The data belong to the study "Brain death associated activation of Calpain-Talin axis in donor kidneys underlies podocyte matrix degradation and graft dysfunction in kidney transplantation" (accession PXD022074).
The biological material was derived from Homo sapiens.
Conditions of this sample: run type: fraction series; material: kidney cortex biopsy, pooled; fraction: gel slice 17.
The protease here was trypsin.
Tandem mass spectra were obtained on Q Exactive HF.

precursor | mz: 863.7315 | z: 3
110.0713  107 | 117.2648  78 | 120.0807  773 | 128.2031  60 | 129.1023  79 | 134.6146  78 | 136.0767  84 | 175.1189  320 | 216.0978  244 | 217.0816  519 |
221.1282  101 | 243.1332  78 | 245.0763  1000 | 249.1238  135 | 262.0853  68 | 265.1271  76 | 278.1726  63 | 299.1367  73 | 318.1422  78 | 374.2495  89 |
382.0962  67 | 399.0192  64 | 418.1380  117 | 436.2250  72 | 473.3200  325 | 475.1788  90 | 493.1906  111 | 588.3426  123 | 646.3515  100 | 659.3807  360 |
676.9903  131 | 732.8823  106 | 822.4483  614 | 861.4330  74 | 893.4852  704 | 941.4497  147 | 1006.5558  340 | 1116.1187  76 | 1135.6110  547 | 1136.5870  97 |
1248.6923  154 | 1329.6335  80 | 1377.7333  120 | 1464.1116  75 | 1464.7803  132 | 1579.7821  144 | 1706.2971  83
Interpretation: DEFTNTC(cam)AADSEIELAYADVAKR
Confidence in the match: 99%
Molecular formula: C109H169N29O42S | Error: +1.0 ppm | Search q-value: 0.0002 | Protein: Chloride intracellular channel protein 5 (CLIC5, Q9NZA1) | Position in protein: 384-406 | Taxon: Homo sapiens | Stretches of unproven order: D1-E2, F3-T4, N5-T6, A21-K22
Matched peaks: y1 at 175.1189 | y3 at 374.2495 | y4 at 473.3200 | y5 at 588.3426 | y6 at 659.3807 | y7 at 822.4483 | y8 at 893.4852 | y9 at 1006.5558 | y10 at 1135.6110 | y11 at 1248.6923 | y12 at 1377.7333 | y13 at 1464.7803 | y13++ at 732.8823 | y14 at 1579.7821 | y16++ at 861.4330 | y17++ at 941.4497 | b2 at 245.0763 | b4 at 493.1906 | b4-H2O at 475.1788 | a2 at 217.0816 | int TN at 216.0978 | int FT-CO at 221.1282 | int EI at 243.1332 | int FT at 249.1238 | int TC(cam) at 262.0853 | int C(cam)AAD at 418.1380 | imm. F at 120.0807 | imm. Y at 136.0767